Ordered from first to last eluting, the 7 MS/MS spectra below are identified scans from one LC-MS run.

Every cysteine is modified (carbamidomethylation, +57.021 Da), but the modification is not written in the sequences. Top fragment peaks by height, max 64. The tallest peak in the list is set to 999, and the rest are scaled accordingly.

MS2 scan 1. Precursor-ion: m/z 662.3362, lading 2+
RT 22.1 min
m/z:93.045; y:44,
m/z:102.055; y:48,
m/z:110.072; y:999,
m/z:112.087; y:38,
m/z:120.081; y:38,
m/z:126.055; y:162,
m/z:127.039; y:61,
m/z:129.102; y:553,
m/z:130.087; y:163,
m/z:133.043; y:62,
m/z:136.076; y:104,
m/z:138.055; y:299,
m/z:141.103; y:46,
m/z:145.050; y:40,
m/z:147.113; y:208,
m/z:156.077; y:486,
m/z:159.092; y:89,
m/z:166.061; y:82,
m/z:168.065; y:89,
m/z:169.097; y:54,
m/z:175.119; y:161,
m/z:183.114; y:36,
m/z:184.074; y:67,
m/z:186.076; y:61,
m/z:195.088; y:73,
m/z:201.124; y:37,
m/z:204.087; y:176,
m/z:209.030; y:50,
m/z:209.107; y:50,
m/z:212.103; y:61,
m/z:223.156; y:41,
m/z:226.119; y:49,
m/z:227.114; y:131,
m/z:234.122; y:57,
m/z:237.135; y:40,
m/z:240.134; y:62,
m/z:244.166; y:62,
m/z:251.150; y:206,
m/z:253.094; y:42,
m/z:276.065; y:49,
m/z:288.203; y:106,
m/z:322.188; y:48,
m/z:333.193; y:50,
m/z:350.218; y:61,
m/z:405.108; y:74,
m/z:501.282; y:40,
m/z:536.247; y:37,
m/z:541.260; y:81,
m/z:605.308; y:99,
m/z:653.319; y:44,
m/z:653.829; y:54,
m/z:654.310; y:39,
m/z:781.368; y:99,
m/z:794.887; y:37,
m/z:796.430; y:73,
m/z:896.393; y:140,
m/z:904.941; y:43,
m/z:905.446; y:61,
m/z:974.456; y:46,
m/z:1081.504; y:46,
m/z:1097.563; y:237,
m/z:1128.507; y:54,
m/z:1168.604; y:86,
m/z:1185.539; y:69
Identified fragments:
156.077 → y1
227.114 → y2
796.430 → b7
1097.563 → b10
1168.604 → b11
653.829 → prec-NH3++
110.072 → immonium H
112.087 → immonium R-NH3
Best hit: LLNRPSDSVDAH
Certainty: 0.90
Precursor mass error: -0.0 ppm; Explained intensity: 30%; Backbone bonds with an ion: 3 of 11

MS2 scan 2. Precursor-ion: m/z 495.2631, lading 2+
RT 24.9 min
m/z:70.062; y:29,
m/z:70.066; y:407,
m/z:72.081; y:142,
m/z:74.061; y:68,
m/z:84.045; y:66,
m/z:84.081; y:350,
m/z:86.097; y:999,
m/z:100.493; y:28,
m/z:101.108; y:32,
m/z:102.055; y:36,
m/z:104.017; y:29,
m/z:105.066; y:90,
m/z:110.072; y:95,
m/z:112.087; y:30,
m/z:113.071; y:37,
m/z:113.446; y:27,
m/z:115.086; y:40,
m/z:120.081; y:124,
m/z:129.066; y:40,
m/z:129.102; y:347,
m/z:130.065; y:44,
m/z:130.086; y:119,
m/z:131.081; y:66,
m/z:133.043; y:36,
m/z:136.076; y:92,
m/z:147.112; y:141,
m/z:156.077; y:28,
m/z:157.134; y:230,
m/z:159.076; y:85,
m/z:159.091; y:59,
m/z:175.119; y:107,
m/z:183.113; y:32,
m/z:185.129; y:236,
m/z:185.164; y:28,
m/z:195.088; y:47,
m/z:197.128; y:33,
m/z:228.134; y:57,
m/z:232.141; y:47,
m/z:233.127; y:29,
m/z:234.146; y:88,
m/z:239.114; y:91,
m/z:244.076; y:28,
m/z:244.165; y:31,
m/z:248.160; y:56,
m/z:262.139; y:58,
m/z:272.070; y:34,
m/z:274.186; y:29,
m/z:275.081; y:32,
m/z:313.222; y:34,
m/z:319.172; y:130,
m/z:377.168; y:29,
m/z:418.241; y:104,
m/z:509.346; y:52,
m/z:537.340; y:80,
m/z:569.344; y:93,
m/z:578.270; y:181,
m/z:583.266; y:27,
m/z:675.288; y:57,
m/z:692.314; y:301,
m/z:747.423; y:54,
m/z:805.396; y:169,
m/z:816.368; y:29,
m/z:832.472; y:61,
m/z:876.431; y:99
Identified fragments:
175.119 → y1
232.141 → y2
319.172 → y3
418.241 → y4
578.270 → y5
692.314 → y6
805.396 → y7
876.431 → y8
185.129 → b2
675.288 → y6-NH3
157.134 → a2
228.134 → internal LN
275.081 → internal NC
72.081 → immonium V
86.097 → immonium L/I
112.087 → immonium R-NH3
133.043 → immonium C(cam)
Best hit: LALNCVSGR
Certainty: 0.99
Precursor mass error: -0.8 ppm; Explained intensity: 46%; Backbone bonds with an ion: 8 of 8

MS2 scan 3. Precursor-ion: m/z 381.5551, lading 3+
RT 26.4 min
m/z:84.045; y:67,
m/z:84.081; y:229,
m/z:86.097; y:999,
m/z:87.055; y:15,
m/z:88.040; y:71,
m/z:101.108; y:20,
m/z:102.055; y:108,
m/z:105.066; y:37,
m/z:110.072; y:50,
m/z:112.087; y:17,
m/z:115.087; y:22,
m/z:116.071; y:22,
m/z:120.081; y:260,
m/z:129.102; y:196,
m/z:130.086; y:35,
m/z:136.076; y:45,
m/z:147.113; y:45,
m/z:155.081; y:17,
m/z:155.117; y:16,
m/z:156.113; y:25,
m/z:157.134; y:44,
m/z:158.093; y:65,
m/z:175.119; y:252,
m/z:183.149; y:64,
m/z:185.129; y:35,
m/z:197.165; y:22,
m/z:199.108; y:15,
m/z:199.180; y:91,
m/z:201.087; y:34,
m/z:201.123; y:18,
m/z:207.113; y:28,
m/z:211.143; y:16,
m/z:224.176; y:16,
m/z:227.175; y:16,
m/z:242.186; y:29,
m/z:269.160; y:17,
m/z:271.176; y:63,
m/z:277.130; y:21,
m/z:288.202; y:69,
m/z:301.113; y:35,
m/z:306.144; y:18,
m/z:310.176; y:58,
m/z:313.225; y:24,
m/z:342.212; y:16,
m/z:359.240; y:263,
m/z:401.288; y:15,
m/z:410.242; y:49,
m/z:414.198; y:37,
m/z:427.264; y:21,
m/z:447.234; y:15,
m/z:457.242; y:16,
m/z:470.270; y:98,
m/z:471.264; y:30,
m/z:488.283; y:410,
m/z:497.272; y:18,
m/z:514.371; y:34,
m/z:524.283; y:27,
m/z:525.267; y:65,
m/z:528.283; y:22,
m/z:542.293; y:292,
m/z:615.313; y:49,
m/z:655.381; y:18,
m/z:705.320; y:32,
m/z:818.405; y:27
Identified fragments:
175.119 → y1
288.202 → y2
359.240 → y3
488.283 → y4
242.186 → b2
313.225 → b3
427.264 → b4
542.293 → b5
655.381 → b6
158.093 → y1-NH3
271.176 → y2-NH3
342.212 → y3-NH3
470.270 → y4-H2O
224.176 → b2-H2O
410.242 → b4-NH3
524.283 → b5-H2O
525.267 → b5-NH3
101.108 → a1
157.134 → internal LA-CO
185.129 → internal LA
201.087 → internal EA
301.113 → internal AND
414.198 → internal LAND
84.045 → immonium E-H2O
84.081 → immonium K-NH3
86.097 → immonium L/I
87.055 → immonium N
88.040 → immonium D
102.055 → immonium E
112.087 → immonium R-NH3
Best hit: KLANDLEALR
Certainty: 0.99
Precursor mass error: -1.8 ppm; Explained intensity: 71%; Backbone bonds with an ion: 8 of 9

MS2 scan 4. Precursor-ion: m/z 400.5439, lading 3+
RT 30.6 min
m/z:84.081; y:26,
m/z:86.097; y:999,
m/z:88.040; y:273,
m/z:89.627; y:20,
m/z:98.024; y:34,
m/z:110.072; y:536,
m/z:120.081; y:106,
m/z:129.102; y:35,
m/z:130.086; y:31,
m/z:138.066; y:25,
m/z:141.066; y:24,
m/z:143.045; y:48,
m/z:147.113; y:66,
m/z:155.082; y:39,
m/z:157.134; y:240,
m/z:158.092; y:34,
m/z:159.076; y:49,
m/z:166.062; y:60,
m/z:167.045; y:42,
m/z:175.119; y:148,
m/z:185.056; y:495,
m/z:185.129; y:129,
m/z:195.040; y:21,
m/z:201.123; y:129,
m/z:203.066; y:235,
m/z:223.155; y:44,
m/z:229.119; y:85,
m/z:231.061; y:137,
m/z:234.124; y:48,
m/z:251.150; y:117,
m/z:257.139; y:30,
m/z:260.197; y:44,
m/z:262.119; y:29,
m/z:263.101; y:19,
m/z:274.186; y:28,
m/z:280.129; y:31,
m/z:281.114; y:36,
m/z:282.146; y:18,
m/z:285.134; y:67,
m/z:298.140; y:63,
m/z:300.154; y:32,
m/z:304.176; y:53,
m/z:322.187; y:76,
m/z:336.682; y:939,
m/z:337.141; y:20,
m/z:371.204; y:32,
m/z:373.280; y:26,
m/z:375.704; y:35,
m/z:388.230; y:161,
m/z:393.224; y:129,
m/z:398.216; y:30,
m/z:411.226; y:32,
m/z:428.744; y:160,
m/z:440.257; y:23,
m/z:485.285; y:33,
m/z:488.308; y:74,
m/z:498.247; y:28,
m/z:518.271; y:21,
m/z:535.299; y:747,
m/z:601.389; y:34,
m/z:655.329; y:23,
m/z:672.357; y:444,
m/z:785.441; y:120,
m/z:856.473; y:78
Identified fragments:
175.119 → y1
274.186 → y2
388.230 → y3
535.299 → y4
672.357 → y5
336.682 → y5++
785.441 → y6
393.224 → y6++
856.473 → y7
428.744 → y7++
485.285 → y8++
231.061 → b2
158.092 → y1-NH3
371.204 → y3-NH3
518.271 → y4-NH3
655.329 → y5-NH3
88.040 → a1
203.066 → a2
157.134 → internal IA-CO
185.129 → internal IA
201.123 → internal DI-CO
223.155 → internal LH-CO
229.119 → internal DI
234.124 → internal FN-CO
251.150 → internal LH
257.139 → internal HF-CO
262.119 → internal FN
285.134 → internal HF
300.154 → internal DIA
322.187 → internal ALH
398.216 → internal LHF
498.247 → internal HFNV
86.097 → immonium L/I
110.072 → immonium H
120.081 → immonium F
Best hit: DDIALHFNVR
Certainty: 0.99
Precursor mass error: +0.3 ppm; Explained intensity: 81%; Backbone bonds with an ion: 8 of 9

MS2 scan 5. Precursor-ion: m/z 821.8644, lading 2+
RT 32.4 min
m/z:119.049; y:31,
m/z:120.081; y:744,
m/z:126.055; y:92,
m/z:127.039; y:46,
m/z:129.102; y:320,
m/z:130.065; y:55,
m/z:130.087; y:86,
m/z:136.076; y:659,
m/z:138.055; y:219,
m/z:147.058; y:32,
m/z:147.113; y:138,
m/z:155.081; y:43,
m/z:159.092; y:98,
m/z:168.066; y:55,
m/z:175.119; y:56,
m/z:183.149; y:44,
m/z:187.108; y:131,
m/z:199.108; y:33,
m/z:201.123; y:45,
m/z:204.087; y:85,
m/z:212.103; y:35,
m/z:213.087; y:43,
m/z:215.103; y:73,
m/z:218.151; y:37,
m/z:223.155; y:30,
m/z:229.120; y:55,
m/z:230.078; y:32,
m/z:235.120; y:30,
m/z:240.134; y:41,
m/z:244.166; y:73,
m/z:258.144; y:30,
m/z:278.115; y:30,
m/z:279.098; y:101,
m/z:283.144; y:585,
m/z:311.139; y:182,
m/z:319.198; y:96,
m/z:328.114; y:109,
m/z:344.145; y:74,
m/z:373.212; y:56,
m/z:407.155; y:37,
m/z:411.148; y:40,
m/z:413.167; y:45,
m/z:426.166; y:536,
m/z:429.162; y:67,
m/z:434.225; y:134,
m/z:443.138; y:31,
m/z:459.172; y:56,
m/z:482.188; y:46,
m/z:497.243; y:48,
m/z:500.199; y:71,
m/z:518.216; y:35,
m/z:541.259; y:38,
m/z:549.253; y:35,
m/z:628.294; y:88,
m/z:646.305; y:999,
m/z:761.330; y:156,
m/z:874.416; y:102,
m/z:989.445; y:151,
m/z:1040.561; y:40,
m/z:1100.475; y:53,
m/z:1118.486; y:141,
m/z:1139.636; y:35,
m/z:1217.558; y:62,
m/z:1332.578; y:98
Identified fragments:
147.113 → y1
218.151 → y2
319.198 → y3
434.225 → y4
549.253 → y5
646.305 → y6
761.330 → y7
874.416 → y8
989.445 → y9
1118.486 → y10
1217.558 → y11
1332.578 → y12
311.139 → b2
426.166 → b3
129.102 → y1-H2O
130.087 → y1-NH3
201.123 → y2-NH3
628.294 → y6-H2O
1100.475 → y10-H2O
283.144 → a2
187.108 → internal DV-CO
213.087 → internal DP
215.103 → internal DV
229.120 → internal VE
279.098 → internal YD
328.114 → internal DPD
344.145 → internal DVE
429.162 → internal PDDT
443.138 → internal DPDD
459.172 → internal DVED
500.199 → internal PDDTA
120.081 → immonium F
136.076 → immonium Y
Best hit: FYDVEDIDPDDTAK
Certainty: 0.90
Precursor mass error: +5.9 ppm; Explained intensity: 80%; Backbone bonds with an ion: 12 of 13

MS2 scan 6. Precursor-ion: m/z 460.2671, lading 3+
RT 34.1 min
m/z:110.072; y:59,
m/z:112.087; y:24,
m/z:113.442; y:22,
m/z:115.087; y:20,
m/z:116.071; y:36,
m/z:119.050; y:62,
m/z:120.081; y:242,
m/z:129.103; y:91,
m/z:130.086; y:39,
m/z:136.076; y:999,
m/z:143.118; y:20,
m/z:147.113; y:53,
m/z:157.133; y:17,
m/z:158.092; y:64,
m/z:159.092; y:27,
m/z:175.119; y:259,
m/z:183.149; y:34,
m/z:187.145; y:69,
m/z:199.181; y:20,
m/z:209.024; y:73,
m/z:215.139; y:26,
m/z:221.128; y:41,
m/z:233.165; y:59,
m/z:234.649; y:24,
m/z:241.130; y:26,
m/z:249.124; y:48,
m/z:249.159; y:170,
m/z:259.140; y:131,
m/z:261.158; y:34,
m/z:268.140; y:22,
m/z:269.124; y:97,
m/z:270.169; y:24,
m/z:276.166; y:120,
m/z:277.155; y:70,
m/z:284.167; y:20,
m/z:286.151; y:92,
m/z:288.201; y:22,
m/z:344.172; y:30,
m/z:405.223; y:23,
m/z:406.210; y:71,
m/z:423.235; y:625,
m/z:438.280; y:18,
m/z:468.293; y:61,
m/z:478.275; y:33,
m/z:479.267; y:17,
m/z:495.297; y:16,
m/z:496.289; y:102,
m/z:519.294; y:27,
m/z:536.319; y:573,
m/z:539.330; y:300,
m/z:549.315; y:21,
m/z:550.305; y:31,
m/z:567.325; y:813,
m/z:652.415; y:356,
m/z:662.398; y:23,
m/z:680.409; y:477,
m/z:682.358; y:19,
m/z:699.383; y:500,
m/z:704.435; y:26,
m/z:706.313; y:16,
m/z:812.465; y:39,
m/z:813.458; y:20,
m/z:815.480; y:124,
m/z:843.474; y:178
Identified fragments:
175.119 → y1
276.166 → y2
423.235 → y3
536.319 → y4
699.383 → y5
812.465 → y6
286.151 → b2
496.289 → b4
567.325 → b5
284.167 → b5++
680.409 → b6
843.474 → b7
158.092 → y1-NH3
259.140 → y2-NH3
405.223 → y3-H2O
406.210 → y3-NH3
519.294 → y4-NH3
682.358 → y5-NH3
268.140 → b2-H2O
269.124 → b2-NH3
478.275 → b4-H2O
549.315 → b5-H2O
662.398 → b6-H2O
468.293 → a4
539.330 → a5
652.415 → a6
815.480 → a7
221.128 → internal FT-CO
233.165 → internal LF-CO
249.124 → internal FT
249.159 → internal IY-CO
261.158 → internal LF
277.155 → internal IY
438.280 → internal RPLA
112.087 → immonium R-NH3
120.081 → immonium F
136.076 → immonium Y
Best hit: ERPLAIYLFTR
Certainty: 0.99
Precursor mass error: +1.9 ppm; Explained intensity: 88%; Backbone bonds with an ion: 8 of 10

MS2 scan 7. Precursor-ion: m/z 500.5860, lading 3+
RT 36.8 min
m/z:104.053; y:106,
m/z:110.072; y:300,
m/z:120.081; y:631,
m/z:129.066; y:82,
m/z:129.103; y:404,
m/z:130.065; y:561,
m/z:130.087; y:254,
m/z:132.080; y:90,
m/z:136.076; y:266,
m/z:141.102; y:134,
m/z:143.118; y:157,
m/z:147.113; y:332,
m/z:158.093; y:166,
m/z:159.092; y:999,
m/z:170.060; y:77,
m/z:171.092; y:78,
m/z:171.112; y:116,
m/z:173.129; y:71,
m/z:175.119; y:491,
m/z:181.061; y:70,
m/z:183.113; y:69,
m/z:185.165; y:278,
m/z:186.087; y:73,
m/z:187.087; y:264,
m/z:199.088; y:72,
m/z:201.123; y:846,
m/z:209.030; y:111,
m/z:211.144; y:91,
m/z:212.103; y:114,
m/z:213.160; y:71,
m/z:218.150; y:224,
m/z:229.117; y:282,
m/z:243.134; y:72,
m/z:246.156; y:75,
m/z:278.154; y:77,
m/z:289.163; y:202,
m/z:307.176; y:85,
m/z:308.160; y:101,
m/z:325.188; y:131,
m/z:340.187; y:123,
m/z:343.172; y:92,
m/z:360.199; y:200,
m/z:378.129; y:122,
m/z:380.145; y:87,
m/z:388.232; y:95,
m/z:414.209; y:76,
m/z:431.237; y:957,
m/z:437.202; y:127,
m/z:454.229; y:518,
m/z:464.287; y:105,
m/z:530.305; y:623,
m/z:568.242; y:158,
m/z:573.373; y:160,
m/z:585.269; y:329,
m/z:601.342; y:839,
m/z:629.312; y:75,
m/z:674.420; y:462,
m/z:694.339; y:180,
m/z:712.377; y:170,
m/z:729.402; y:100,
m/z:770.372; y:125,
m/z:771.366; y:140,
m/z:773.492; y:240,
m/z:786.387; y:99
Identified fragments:
175.119 → y1
246.156 → y2
360.199 → y3
431.237 → y4
530.305 → y5
601.342 → y6
729.402 → y7
212.103 → b2
325.188 → b3
454.229 → b4
585.269 → b5
158.093 → y1-NH3
343.172 → y3-NH3
414.209 → y4-NH3
712.377 → y7-NH3
307.176 → b3-H2O
308.160 → b3-NH3
437.202 → b4-NH3
568.242 → b5-NH3
143.118 → internal AV-CO
171.112 → internal AV
186.087 → internal AN
211.144 → internal PL
243.134 → internal LE
340.187 → internal PLE
104.053 → immonium M
159.092 → immonium W
Best hit: NPLEMWQAVANAR
Certainty: 0.99
Precursor mass error: +0.7 ppm; Explained intensity: 48%; Backbone bonds with an ion: 11 of 12

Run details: The biological material was derived from Trichuris suis. The study characterises N-glycans of the porcine whipworm Trichuris suis and tests their recognition by lectins, C-reactive protein and infected pig sera using a natural glycan microarray. The deposited LC-MS/MS run is a proteomic identification of a selected SDS-PAGE gel band from worm material. SDS-PAGE band excised, reduced, alkylated, in-gel trypsin digestion; nano-LC on Acclaim PepMap C18 (25 cm) with acetonitrile/formic acid gradient; Q Exactive HF Orbitrap, positive mode, top-10 HCD data-dependent acquisition. Protein digestion was performed with trypsin.